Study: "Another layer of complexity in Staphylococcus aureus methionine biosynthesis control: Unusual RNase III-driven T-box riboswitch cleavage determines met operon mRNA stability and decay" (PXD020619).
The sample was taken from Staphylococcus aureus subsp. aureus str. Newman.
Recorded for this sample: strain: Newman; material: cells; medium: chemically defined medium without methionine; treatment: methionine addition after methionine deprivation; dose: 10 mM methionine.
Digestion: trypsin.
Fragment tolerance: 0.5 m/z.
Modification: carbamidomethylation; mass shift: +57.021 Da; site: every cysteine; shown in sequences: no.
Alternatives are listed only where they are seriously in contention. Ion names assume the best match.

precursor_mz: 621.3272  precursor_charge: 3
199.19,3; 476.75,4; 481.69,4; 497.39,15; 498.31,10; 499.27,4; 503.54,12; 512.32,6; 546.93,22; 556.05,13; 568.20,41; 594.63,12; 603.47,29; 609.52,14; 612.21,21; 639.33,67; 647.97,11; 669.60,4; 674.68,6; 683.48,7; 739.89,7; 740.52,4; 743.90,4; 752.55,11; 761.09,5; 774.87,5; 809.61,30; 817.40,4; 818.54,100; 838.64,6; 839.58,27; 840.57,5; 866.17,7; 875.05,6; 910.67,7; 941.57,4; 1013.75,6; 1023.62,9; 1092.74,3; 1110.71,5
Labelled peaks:
y17^2	818.54
y7	639.33
y17-H2O^2	809.61
b12-H2O^2	603.47
y9	839.58
b11-H2O^2	546.93
b12^2	612.21
y5	497.39
b11^2	556.05
b10-H2O^2	503.54
b13^2	647.97
y8	752.55
b10	1023.62
b14^2	683.48
y10	910.67
y18-H2O^2	866.17
b15^2	739.89
b10^2	512.32
y18^2	875.05
y9 13C	840.57
y16^2	774.87
b11	1110.71
b9^2	476.75
a2	199.19
Ranking: {"IISCHIGNGASIAAIDGGK[Label:13C(6)15N(2)]": "99%"}
PTMs: a heavy SILAC label on K19 | Formula: C72[13C]6H132N22[15N]2O26S | Mass error: -0.5 ppm | Bond coverage: 10 of 18 | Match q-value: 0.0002 | Observed mass: 1860.960 Da | Order not fixed by the main ion series: C4-G9, D16-K19